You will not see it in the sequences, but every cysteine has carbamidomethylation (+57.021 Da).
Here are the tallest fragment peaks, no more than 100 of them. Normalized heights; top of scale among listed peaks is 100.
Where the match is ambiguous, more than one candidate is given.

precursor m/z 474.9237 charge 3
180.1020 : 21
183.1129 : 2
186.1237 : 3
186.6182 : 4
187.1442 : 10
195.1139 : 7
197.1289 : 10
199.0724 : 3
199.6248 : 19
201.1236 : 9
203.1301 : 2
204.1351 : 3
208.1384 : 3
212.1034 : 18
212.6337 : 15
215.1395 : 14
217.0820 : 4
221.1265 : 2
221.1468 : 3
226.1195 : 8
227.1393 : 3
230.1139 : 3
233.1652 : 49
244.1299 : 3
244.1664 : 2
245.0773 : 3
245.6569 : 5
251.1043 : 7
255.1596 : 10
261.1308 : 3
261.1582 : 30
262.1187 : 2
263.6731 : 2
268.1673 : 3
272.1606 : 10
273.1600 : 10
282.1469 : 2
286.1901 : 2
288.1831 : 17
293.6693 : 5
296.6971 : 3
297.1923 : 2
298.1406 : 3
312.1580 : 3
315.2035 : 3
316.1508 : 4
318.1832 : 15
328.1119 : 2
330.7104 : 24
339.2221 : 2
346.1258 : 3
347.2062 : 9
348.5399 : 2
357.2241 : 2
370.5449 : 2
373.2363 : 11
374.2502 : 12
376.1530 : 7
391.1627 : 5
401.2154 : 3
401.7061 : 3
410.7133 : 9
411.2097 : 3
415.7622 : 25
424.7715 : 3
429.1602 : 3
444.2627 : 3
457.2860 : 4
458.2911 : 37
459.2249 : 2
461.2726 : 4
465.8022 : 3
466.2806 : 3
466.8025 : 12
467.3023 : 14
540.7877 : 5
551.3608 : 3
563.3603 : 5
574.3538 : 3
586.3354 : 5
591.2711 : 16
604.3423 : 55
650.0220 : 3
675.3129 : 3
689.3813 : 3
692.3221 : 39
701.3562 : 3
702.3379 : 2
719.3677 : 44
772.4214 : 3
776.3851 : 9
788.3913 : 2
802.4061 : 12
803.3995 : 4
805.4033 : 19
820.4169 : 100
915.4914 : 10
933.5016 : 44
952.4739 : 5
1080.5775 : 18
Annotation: b(3)-H2O 212.1034, b(3) 230.1139, int TGL 272.1606, y(2)-NH3 286.1901, y(5)-H2O++ 293.6693, int GLF 318.1832, int TDE-H2O 328.1119, int TDE 346.1258, y(3)-NH3 357.2241, y(3) 374.2502, y(7)-H2O++ 401.7061, y(7)++ 410.7133, y(4)-H2O 457.2860, y(9)++ 540.7877, y(5)-H2O 586.3354, y(5) 604.3423, y(6)-H2O 701.3562, y(6)-NH3 702.3379, y(6) 719.3677, y(7)-H2O 802.4061, y(7)-NH3 803.3995, y(7) 820.4169, y(8)-H2O 915.4914, y(8) 933.5016, y(9) 1080.5775
Best hit: ATGLFLTDETARK [0.99]
Mods: none; Precursor mass error: -1.5 ppm; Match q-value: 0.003; Measured neutral mass: 1421.749 Da; Specificity: one end was not made by the enzyme

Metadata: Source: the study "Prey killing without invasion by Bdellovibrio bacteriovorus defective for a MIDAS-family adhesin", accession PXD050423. The sample: organism: Escherichia coli prey with Bdellovibrio bacteriovorus predator; strain: B. bacteriovorus HD100 Δbd0875 on E. coli S17-1; material: empty bdelloplasts enriched by Percoll gradient; genotype: predator deletion of bd0875 (MIDAS adhesin). Digestion was done with trypsin. Tandem mass spectra were obtained on Q Exactive by means of HCD fragmentation.